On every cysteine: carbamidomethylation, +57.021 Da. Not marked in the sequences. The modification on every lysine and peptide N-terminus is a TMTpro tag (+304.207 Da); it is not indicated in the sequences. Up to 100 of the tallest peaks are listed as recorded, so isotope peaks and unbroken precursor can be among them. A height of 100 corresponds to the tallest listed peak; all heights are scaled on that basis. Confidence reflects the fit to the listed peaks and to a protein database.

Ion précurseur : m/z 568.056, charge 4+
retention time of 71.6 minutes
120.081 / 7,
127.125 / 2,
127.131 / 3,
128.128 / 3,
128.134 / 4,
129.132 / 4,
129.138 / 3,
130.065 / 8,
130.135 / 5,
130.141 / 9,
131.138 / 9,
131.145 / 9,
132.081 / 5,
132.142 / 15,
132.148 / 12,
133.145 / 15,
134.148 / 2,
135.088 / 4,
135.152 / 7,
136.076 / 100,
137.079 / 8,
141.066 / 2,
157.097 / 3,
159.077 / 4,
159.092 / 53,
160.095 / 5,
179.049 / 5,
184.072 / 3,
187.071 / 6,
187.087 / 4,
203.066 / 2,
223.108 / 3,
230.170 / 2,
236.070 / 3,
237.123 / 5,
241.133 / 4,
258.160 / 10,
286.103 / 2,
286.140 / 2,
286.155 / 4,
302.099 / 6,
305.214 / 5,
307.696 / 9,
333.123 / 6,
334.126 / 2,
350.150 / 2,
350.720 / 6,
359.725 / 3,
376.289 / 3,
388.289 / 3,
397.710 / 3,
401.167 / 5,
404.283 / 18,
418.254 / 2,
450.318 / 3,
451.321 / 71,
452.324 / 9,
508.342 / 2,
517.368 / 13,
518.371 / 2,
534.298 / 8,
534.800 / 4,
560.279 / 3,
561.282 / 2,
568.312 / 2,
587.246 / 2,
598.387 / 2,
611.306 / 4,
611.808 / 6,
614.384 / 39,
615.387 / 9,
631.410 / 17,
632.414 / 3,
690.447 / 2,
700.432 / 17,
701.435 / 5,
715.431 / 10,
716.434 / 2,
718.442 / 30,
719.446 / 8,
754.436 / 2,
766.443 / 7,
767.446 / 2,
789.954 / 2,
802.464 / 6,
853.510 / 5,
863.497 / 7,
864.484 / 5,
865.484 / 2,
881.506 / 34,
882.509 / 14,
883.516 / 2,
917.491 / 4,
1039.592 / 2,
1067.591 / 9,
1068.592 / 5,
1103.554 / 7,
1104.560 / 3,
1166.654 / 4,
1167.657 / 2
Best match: VLNSYWVGEDSTYK, near certain
Formula: C92[13C]14H159N19[15N]4O31
Intensity explained: 84%
Cleavages seen: 12 of 13
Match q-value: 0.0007
Protein: Large ribosomal subunit protein eL15 (Rpl15, Q9CZM2)
Position in protein: 115-128
Measured neutral mass: 2268.195 Da
Order not shown by the fragments: G8-E9
Peak identities: reporter at 127.125; reporter at 127.131; reporter at 128.128; reporter at 128.134; reporter at 129.132; reporter at 129.138; reporter at 130.135; reporter at 130.141; reporter at 131.138; reporter at 131.145; reporter at 132.142; reporter at 132.148; reporter at 133.145; reporter at 134.148; reporter at 135.152; imm. Y at 136.076; imm. Y isotope at 137.079; internal-VG at 157.097; internal-GE-CO at 159.077; imm. W at 159.092; imm. W isotope at 160.095; internal-GE at 187.071; internal-DS at 203.066; internal-WV-CO at 258.160; internal-VGE at 286.140; internal-WV at 286.155; internal-GED at 302.099; tag ion at 305.214; y2(2+) at 307.696; internal-YW at 350.150; a1 at 376.289; internal-VGED at 401.167; b1 at 404.283; y1 at 451.321; y1 isotope at 452.324; b2 at 517.368; b2 isotope at 518.371; y2 at 614.384; y2 isotope at 615.387; b3 at 631.410; b3 isotope at 632.414; a4 at 690.447; b4-H2O at 700.432; b4-H2O isotope at 701.435; y3 at 715.431; y3 isotope at 716.434; b4 at 718.442; b4 isotope at 719.446; y4 at 802.464; a5 at 853.510; b5-H2O at 863.497; b5-NH3 at 864.484; b5-NH3 isotope at 865.484; b5 at 881.506; b5 isotope at 882.509; b5 2nd isotope at 883.516; y5 at 917.491; a6 at 1039.592; b6 at 1067.591; b6 isotope at 1068.592; y7 at 1103.554; y7 isotope at 1104.560; b7 at 1166.654; b7 isotope at 1167.657

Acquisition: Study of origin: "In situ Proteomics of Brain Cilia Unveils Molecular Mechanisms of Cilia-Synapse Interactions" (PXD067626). Sample origin: Mus musculus. Sample conditions: extract: streptavidin-enriched biotinylated proteins; fraction: fraction 7. Peptides were produced with trypsin as the protease. Fragmentation: HCD.